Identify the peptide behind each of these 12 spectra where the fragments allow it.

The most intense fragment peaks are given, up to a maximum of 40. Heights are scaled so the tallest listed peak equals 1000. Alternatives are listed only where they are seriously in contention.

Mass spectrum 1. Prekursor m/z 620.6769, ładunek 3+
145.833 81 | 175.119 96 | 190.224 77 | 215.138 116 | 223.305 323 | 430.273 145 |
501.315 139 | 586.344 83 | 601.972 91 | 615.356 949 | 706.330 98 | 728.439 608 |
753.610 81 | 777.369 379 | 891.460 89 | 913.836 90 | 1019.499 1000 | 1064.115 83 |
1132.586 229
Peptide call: C[Carbamidomethyl]REFLALEIINAALAR
ID confidence: 99%
PTMs: carbamidomethylation on C1
Chemical formula: C82H138N24O23S
Theoretical neutral mass: 1859.0087 Da
Annotated peaks:
| m/z | ion |
|---|---|
| 175.119 | y1 |
| 430.273 | y4 |
| 501.315 | y5 |
| 615.356 | y6 |
| 728.439 | y7 |
| 706.330 | b5 |
| 777.369 | b6 |
| 1019.499 | b8 |
| 1132.586 | b9 |

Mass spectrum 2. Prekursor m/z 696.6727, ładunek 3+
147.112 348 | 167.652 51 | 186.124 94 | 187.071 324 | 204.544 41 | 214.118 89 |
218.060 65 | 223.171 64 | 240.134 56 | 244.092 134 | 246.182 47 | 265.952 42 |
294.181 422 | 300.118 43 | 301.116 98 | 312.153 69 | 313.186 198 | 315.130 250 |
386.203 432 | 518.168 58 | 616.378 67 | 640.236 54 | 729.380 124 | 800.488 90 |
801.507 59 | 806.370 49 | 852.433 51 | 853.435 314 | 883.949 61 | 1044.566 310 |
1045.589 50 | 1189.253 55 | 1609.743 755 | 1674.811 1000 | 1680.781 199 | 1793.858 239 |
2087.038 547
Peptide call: AGEGVGC[Carbamidomethyl]GNEIEDAIKNGAVK
ID confidence: 90%
PTMs: carbamidomethylation on C7
Chemical formula: C85H142N26O33S
Theoretical neutral mass: 2086.9953 Da
Annotated peaks:
| m/z | ion |
|---|---|
| 147.112 | y1 |
| 246.182 | y2 |
| 616.378 | y6 |
| 800.488 | y8 |
| 1044.566 | y10 |
| 729.380 | y14 2+ |
| 1674.811 | y16 |
| 315.130 | b4 |
| 214.118 | int. GVG |
| 244.092 | int. GEG |
| 301.116 | int. GNE |

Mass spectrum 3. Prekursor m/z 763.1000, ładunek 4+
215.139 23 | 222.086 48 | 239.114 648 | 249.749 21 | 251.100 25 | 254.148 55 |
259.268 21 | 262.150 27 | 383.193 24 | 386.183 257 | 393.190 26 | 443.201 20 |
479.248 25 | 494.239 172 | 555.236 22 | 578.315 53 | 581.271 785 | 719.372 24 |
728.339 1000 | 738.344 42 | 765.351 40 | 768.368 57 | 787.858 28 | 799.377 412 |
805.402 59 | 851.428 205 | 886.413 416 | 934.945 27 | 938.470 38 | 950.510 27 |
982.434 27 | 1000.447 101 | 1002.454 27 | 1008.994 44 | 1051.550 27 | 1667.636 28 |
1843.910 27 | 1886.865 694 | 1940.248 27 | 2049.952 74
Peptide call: THFGPIDAVIHFTGDYDYNSAFSTMSR
ID confidence: 99%
PTMs: none
Chemical formula: C137H193N35O43S
Theoretical neutral mass: 3048.3712 Da
Annotated peaks:
| m/z | ion |
|---|---|
| 262.150 | y2 |
| 393.190 | y3 |
| 494.239 | y4 |
| 581.271 | y5 |
| 728.339 | y6 |
| 799.377 | y7 |
| 886.413 | y8 |
| 1000.447 | y9 |
| 239.114 | b2 |
| 386.183 | b3 |
| 443.201 | b4 |
| 768.368 | b7 |
| 938.470 | b9 |
| 1051.550 | b10 |
| 1886.865 | b17 |
| 2049.952 | b18 |
| 982.434 | y9-H2O |
| 934.945 | b17-H2O 2+ |
| 383.193 | int. GPID |

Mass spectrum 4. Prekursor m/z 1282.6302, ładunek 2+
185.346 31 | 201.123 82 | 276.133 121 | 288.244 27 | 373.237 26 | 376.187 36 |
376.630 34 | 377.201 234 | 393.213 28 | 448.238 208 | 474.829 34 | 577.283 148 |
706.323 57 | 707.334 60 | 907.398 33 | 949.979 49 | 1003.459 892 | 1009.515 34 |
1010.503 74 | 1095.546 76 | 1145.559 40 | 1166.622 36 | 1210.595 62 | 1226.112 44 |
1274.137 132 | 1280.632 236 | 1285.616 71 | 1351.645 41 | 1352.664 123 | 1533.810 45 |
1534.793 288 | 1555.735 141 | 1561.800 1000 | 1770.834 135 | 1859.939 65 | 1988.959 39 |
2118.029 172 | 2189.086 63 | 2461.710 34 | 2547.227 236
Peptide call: DIFQYKVDRDAPIPAEEEATEK
ID confidence: 90%
PTMs: none
Chemical formula: C113H174N28O40
Theoretical neutral mass: 2563.2442 Da
Annotated peaks:
| m/z | ion |
|---|---|
| 377.201 | y3 |
| 448.238 | y4 |
| 577.283 | y5 |
| 706.323 | y6 |
| 1003.459 | y9 |
| 1555.735 | y14 |
| 2189.086 | y19 |
| 376.187 | b3 |
| 1009.515 | b8 |
| 1280.632 | b10 |
| 1351.645 | b11 |
| 1561.800 | b13 |
| 201.123 | a2 |
| 1533.810 | a13 |
| 1274.137 | p-NH3 2+ |
| 276.133 | int. FQ |

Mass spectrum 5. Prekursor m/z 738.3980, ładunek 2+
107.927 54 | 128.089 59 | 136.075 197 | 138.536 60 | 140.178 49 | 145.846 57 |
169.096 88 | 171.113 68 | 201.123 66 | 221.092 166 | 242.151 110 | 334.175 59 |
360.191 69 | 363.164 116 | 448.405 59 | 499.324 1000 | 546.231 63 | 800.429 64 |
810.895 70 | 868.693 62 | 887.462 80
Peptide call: YGLAALSWDPALAK
ID confidence: 90%
PTMs: none
Chemical formula: C70H106N16O19
Theoretical neutral mass: 1474.7820 Da
Annotated peaks:
| m/z | ion |
|---|---|
| 499.324 | y5 |
| 800.429 | y7 |
| 887.462 | y8 |
| 221.092 | b2 |
| 334.175 | b3 |
| 201.123 | y2-NH3 |
| 169.096 | int. PA |
| 171.113 | int. GL |
| 242.151 | int. GLA |
| 136.075 | Imm-Y |

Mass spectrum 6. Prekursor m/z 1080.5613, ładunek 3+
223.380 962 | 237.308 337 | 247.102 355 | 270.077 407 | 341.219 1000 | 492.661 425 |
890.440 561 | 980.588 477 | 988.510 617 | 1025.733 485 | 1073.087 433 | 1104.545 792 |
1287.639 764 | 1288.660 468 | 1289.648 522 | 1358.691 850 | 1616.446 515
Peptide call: QLVAEC[Carbamidomethyl]SAIDRILNGGLAAALDVTDLGAGEAR
ID confidence: 60%
Lower-ranked matches: another sequence or form (40%)
Annotated peaks:
| m/z | ion |
|---|---|
| 988.510 | y10 |
| 1287.639 | y13 |
| 1358.691 | y14 |
| 341.219 | b3 |

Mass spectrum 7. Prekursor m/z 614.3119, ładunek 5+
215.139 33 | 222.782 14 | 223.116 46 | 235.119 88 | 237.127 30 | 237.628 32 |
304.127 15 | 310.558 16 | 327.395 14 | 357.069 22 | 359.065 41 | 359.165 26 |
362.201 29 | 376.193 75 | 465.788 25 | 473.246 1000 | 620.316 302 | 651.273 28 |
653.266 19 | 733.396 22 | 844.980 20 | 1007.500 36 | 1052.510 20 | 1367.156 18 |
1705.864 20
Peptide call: ITPHLWFDKEAKEAAEFYASIFPNSR
ID confidence: 60%
Lower-ranked matches: another sequence or form (40%)
Annotated peaks:
| m/z | ion |
|---|---|
| 376.193 | y3 |
| 473.246 | y4 |
| 237.127 | y4 2+ |
| 620.316 | y5 |
| 733.396 | y6 |
| 215.139 | b2 |
| 1007.500 | b17 2+ |
| 359.165 | y3-NH3 |
| 235.119 | int. PH |

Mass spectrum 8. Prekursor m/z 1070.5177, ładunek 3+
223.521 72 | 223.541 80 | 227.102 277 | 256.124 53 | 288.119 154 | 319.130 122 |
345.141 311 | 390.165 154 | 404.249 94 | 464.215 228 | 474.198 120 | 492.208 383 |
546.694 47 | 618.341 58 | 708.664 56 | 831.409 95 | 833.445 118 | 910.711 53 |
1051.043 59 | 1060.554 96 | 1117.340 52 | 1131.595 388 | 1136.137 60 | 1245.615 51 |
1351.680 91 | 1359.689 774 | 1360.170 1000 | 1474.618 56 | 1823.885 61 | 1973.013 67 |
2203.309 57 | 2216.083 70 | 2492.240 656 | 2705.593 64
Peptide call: TDAGFPEPYMQNNDVSKAIAQVQSDVASVK
ID confidence: 90%
PTMs: none
Chemical formula: C138H217N37O49S
Theoretical neutral mass: 3208.5347 Da
Annotated peaks:
| m/z | ion |
|---|---|
| 404.249 | y4 |
| 618.341 | y6 |
| 833.445 | y8 |
| 1060.554 | y10 |
| 1131.595 | y11 |
| 1973.013 | y19 |
| 1051.043 | y20 2+ |
| 2492.240 | y23 |
| 1359.689 | y25 2+ |
| 288.119 | b3 |
| 345.141 | b4 |
| 492.208 | b5 |
| 474.198 | b5-H2O |
| 464.215 | a5 |
| 227.102 | int. PE |
| 390.165 | int. EPY |

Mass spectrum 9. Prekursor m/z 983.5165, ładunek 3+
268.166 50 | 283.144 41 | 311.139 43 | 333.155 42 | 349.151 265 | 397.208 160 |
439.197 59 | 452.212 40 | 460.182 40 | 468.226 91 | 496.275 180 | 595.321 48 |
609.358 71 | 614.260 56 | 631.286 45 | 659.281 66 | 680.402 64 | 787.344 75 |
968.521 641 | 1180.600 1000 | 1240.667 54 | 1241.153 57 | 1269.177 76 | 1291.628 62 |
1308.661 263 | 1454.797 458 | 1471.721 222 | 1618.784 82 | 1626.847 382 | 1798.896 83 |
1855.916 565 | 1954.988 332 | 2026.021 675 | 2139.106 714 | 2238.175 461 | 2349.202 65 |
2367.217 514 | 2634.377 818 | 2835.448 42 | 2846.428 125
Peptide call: LSNPGLEVIAVGGDGDGLGIGAGHFVSAGRR
ID confidence: 90%
PTMs: none
Chemical formula: C127H206N40O41
Theoretical neutral mass: 2947.5264 Da
Annotated peaks:
| m/z | ion |
|---|---|
| 1454.797 | y15 |
| 1626.847 | y17 |
| 1798.896 | y19 |
| 1855.916 | y20 |
| 1954.988 | y21 |
| 2026.021 | y22 |
| 2139.106 | y23 |
| 2238.175 | y24 |
| 2367.217 | y25 |
| 1269.177 | y27 2+ |
| 2634.377 | y28 |
| 2835.448 | y30 |
| 968.521 | y9-H2O |
| 2349.202 | y25-H2O |
| 452.212 | b5-NH3 |
| 268.166 | int. PGL |
| 397.208 | int. PGLE |
| 496.275 | int. PGLEV |
| 609.358 | int. PGLEVI |

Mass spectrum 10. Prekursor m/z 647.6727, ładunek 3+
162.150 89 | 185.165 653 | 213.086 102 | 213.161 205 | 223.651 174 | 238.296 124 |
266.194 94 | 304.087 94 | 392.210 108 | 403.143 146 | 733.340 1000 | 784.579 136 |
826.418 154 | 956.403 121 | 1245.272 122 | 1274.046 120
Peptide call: IVAMHHHLVGIPDTGTDK
ID confidence: 60%
Lower-ranked matches: another sequence or form (40%)
Annotated peaks:
| m/z | ion |
|---|---|
| 733.340 | y7 |
| 213.161 | b2 |
| 826.418 | b7 |
| 185.165 | a2 |
| 213.086 | int. PD |

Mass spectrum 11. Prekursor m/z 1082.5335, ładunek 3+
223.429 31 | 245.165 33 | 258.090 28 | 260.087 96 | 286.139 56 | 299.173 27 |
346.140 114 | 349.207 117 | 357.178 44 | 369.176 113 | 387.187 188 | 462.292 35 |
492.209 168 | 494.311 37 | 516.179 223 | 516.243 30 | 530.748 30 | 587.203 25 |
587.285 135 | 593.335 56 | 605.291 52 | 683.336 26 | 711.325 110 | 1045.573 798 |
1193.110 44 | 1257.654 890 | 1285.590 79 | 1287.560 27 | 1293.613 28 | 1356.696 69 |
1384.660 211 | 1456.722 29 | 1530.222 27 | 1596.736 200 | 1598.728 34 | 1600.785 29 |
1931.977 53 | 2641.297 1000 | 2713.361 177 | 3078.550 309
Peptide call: GIDTFAPC[Carbamidomethyl]GPWITTKDEVPDPQNLMITTK
ID confidence: 90%
PTMs: carbamidomethylation on C8
Chemical formula: C144H225N35O46S2
Theoretical neutral mass: 3244.5784 Da
Annotated peaks:
| m/z | ion |
|---|---|
| 349.207 | y3 |
| 462.292 | y4 |
| 593.335 | y5 |
| 1045.573 | y9 |
| 1257.654 | y11 |
| 1600.785 | y14 |
| 2641.297 | y23 |
| 286.139 | b3 |
| 387.187 | b4 |
| 605.291 | b6 |
| 369.176 | b4-H2O |
| 516.243 | b5-H2O |
| 587.285 | b6-H2O |
| 258.090 | int. PC[Carbamidomethyl] |
| 711.325 | int. PC[Carbamidomethyl]GPWI |

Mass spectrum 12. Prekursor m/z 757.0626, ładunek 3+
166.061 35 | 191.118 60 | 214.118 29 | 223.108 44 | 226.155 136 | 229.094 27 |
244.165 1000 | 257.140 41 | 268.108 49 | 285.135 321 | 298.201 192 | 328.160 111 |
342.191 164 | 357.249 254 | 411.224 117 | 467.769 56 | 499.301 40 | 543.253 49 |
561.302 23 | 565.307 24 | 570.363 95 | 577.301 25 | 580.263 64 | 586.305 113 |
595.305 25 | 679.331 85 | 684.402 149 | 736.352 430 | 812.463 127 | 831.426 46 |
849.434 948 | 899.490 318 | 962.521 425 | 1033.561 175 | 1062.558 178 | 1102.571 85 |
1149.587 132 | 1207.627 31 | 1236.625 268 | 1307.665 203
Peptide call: FHTGHVGLIASSYSQNNVLPK
ID confidence: 99%
PTMs: none
Chemical formula: C102H157N29O30
Theoretical neutral mass: 2268.1651 Da
Annotated peaks:
| m/z | ion |
|---|---|
| 244.165 | y2 |
| 357.249 | y3 |
| 570.363 | y5 |
| 684.402 | y6 |
| 812.463 | y7 |
| 899.490 | y8 |
| 1062.558 | y9 |
| 1149.587 | y10 |
| 1236.625 | y11 |
| 1307.665 | y12 |
| 285.135 | b2 |
| 580.263 | b5 |
| 679.331 | b6 |
| 736.352 | b7 |
| 849.434 | b8 |
| 962.521 | b9 |
| 1033.561 | b10 |
| 1207.627 | b12 |
| 226.155 | y2-H2O |
| 831.426 | b8-H2O |
| 1102.571 | b11-H2O |
| 595.305 | b12-H2O 2+ |
| 257.140 | a2 |
| 214.118 | int. NV |
| 229.094 | int. NN |
| 328.160 | int. NNV |

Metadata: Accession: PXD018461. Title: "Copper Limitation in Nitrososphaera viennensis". Taxon: Nitrososphaera viennensis EN76. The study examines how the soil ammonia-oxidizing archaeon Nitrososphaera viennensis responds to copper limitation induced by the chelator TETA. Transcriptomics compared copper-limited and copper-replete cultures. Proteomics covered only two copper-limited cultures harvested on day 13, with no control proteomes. Protease for the digest: trypsin. The experiment used Q Exactive Plus as its mass spectrometer. Fragments with a clear isotope pattern were recalculated as singly charged ions.